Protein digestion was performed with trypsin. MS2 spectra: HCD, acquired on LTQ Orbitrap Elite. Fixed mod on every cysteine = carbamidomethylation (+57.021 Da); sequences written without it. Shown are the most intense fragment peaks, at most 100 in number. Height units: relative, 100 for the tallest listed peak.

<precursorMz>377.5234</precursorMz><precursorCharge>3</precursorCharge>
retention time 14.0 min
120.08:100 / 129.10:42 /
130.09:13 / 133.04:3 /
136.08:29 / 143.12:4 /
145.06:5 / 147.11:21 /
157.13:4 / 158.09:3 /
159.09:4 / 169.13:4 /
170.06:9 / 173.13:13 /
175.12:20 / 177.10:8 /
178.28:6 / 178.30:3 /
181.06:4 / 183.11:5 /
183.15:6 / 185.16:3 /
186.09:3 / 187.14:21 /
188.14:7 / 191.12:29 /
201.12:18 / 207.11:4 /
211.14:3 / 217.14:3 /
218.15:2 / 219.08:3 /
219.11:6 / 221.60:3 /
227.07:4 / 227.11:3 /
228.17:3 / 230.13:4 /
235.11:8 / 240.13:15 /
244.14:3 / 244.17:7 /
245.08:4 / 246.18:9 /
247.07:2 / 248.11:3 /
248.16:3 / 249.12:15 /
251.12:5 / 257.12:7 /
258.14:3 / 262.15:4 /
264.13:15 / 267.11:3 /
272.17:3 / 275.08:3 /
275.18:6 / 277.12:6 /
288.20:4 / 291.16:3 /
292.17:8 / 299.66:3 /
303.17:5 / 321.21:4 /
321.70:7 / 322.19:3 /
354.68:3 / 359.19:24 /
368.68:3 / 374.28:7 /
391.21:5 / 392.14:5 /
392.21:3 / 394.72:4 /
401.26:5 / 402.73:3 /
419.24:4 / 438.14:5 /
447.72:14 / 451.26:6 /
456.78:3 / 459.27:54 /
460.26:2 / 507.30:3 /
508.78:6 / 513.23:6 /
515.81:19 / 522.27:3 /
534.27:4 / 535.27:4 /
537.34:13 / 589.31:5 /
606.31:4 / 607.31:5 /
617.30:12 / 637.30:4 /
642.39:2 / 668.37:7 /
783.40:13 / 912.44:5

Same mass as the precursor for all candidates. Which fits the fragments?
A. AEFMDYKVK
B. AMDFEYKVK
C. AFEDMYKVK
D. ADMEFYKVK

Answer: C, AFEDMYKVK.

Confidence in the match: almost certain, 99%
Ion assignments: 120.08 immonium F | 129.10 y1-H2O | 130.09 y1-NH3 | 136.08 immonium Y | 147.11 y1 | 191.12 a2 | 219.11 b2 | 228.17 y2-H2O | 246.18 y2 | 374.28 y3 | 392.14 int FED | 392.21 y6^2 | 447.72 y7-H2O^2 | 522.27 int MYKV | 537.34 y4 | 668.37 y5 | 783.40 y6 | 912.44 y7